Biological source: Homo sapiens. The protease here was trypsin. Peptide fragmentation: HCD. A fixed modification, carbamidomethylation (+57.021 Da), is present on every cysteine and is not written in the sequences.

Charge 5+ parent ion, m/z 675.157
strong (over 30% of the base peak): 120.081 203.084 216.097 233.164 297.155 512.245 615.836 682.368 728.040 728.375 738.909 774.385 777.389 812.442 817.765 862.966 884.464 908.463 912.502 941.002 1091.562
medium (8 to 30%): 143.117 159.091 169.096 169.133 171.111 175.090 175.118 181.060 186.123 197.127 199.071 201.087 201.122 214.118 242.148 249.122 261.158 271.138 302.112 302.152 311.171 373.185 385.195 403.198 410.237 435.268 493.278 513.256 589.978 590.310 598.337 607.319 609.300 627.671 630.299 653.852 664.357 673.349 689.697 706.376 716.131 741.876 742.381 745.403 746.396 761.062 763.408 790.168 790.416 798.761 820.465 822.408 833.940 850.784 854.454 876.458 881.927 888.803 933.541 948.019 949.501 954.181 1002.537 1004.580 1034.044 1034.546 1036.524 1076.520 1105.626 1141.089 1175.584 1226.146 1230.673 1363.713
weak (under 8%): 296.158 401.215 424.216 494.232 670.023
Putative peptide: SQPAQPVNVGLVDWITLAHDHYTIAVRNTR, probability 99%
Molecular formula: C150H235N45O44 | Intensity explained: 45% | Bond coverage: 18 of 29 | Protein's organism: Homo sapiens | Neutral mass: 3370.749 Da | Order taken from the database: S1-Q2, P3-Q5, H21-T29
What each peak is:
ion	m/z
y1	175.118
y10	1230.673
y10²⁺	615.836
y11²⁺	673.349
y12²⁺	741.876
y13²⁺	777.389
y14²⁺	833.940
y15²⁺	884.464
y15³⁺	589.978
y16²⁺	941.002
y16³⁺	627.671
y17²⁺	1034.044
y17³⁺	689.697
y18²⁺	1091.562
y18³⁺	728.040
y19²⁺	1141.089
y19³⁺	761.062
y20³⁺	798.761
y21²⁺	1226.146
y21³⁺	817.765
y22³⁺	850.784
y23³⁺	888.803
y25³⁺	954.181
b2	216.097
b5	512.245
b6	609.300
b8	822.408
y3-NH3	373.185
y10-NH3²⁺	607.319
b2-NH3	199.071
b5-H2O	494.232
int(NVG)	271.138
int(QPA)	297.155
int(PVN)	311.171
int(WIT)	401.215
int(PVNV)	410.237
int(PAQPV)	493.278
immonium W	159.091
y15³⁺+i	590.310
y18³⁺+i	728.375
y12²⁺+i	742.381
y17²⁺+i	1034.546